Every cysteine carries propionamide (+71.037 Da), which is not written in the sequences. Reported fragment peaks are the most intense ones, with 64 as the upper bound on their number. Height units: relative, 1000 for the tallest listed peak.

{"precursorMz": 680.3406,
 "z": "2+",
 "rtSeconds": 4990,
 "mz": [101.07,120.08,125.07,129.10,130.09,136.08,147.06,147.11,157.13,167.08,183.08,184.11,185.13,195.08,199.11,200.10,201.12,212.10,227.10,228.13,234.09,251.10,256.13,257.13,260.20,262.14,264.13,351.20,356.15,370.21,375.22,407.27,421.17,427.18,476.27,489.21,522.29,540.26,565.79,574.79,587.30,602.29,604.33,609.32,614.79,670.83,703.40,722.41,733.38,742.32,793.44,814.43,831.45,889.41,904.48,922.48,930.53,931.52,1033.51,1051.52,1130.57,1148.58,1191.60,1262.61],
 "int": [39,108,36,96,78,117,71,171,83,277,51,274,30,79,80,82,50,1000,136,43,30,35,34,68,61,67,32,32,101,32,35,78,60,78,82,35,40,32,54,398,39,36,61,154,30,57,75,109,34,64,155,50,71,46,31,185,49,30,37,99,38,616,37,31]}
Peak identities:
y1 147.11
y2 260.20
y3 407.27
y4 522.29
y5 609.32
y6 722.41
y7 793.44
y8 922.48
y9 1051.52
y10 1148.58
y10^2 574.79
y11 1262.61
b2 212.10
y1-18 129.10
y1-17 130.09
y8-18 904.48
y9-18 1033.51
y10-18 1130.57
y10-18^2 565.79
b2-17 195.08
b4-17 421.17
a2 184.11
int(AL-28) 157.13
int(AL) 185.13
int(PE-28) 199.11
int(LS) 201.12
int(PE) 227.10
int(PEE) 356.15
int(PEEA) 427.18
int(PEEAL) 540.26
imm(F) 120.08
Top hit: PNPEEALSDFLK
Est. probability: 0.99
Mods: none
Calculated monoisotopic mass: 1358.6718 Da
Cleavages seen: 11 of 11
Species: Bos taurus
Order taken from the database: none

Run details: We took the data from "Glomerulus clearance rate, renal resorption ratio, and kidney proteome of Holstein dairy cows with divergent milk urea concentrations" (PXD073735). The sample material stems from Bos taurus. Conditions of this sample: strain: German Holstein; material: kidney cortex and medulla; medium: total mixed ration, 15% crude protein. The digest was prepared with trypsin. Mass spectrometer used: Q Exactive HF.